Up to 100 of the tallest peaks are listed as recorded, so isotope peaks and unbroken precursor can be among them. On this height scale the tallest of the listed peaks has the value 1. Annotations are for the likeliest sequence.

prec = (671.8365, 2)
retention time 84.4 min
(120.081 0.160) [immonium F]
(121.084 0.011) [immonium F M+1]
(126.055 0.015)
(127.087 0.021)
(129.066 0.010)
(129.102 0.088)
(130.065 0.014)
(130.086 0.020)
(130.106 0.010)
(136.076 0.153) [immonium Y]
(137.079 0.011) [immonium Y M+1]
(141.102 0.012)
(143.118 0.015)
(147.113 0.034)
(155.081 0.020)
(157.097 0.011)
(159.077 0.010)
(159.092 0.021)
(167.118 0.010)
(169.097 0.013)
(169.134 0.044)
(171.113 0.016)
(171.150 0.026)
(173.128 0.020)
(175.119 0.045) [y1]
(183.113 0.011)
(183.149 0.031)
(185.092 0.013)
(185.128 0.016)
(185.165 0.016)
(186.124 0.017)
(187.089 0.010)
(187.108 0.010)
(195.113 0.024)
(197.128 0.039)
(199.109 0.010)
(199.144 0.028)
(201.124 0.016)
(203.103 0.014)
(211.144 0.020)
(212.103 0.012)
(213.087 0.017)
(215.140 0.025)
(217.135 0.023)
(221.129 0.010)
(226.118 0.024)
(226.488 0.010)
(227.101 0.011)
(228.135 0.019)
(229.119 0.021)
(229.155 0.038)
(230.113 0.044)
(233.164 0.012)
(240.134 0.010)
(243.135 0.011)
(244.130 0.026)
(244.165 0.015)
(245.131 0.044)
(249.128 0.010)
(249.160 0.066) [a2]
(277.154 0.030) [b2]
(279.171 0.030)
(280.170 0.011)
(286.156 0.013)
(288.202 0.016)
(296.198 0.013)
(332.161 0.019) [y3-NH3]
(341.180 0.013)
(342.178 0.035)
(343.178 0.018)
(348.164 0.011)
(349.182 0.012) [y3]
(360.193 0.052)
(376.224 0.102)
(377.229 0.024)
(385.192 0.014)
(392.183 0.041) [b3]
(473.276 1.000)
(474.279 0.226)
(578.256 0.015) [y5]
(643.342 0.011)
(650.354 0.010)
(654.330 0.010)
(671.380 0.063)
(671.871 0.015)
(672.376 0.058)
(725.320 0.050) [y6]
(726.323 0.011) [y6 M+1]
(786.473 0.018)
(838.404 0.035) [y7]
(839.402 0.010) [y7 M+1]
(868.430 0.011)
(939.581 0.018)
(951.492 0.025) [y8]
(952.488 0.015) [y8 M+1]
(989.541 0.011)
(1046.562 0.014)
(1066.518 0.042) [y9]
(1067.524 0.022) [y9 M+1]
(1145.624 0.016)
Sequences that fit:
* YLDLLFNDSSR - confident, 99%
Calculated mass: 1341.6565 Da
Share of listed intensity explained: 21%
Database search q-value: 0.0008
Measured neutral mass: 1341.658 Da

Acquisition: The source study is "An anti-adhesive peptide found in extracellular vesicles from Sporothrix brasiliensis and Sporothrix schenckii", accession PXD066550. Sample origin: Sporothrix sp. enzyme=trypsin. MS2 spectra: HCD, acquired on Orbitrap Exploris 480.